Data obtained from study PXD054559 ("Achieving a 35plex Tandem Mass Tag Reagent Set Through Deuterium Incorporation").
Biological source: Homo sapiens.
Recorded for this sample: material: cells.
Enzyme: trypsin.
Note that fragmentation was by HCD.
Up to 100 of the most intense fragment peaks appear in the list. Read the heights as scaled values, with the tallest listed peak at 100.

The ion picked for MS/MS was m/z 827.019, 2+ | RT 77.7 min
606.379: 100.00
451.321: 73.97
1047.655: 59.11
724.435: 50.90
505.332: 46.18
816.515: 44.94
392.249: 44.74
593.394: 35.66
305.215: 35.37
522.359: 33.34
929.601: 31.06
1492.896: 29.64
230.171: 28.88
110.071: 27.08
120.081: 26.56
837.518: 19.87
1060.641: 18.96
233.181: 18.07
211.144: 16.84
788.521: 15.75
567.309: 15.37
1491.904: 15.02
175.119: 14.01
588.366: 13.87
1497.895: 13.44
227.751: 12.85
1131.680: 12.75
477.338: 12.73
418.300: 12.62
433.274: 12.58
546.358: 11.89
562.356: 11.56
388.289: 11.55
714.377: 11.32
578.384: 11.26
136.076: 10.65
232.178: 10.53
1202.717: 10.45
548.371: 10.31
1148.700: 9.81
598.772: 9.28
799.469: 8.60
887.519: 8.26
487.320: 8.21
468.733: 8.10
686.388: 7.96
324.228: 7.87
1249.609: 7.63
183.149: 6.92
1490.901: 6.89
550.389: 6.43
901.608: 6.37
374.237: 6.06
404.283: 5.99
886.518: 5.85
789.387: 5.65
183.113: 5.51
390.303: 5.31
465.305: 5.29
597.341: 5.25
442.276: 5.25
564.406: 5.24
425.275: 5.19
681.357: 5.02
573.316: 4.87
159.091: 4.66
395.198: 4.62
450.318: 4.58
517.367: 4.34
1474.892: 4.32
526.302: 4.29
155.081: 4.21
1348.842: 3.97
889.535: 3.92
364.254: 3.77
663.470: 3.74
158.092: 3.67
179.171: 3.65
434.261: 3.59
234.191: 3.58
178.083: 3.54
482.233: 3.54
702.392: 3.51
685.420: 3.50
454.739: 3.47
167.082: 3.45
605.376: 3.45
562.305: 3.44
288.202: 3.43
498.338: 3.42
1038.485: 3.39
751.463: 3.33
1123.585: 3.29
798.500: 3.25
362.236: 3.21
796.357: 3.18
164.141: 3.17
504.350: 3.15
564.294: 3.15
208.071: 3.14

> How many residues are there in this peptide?
Peptide length = 10 residues.

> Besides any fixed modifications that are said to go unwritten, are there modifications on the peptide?
Yes, record a TMTpro tag on the N-terminus and a TMTpro tag on K10.

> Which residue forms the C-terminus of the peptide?
Lysine, K.

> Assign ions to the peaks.
606.379 = b3, 451.321 = y1, 1047.655 = y7, 724.435 = y4, 505.332 = b2, 816.515 = b5, 392.249 = b1, 593.394 = y3, 305.215 = cleaved tag, 522.359 = y2, 929.601 = b6, 837.518 = y5, 1060.641 = b7, 211.144 = internal-PL, 788.521 = a5, 588.366 = b3-18, 1131.680 = b8, 477.338 = a2, 578.384 = a3, 1202.717 = b9, 1148.700 = y8, 487.320 = b2-18, 324.228 = internal-PLI, 183.149 = internal-PL-28, 901.608 = a6, 597.341 = internal-PLIMAA, 425.275 = internal-LTPL, 526.302 = internal-PLIMA, 364.254 = a1, 685.420 = b4-18, 798.500 = b5-18, 504.350 = y2-18

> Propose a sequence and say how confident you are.
[TMTpro]-SLTPLIMAAK[TMTpro] [99%]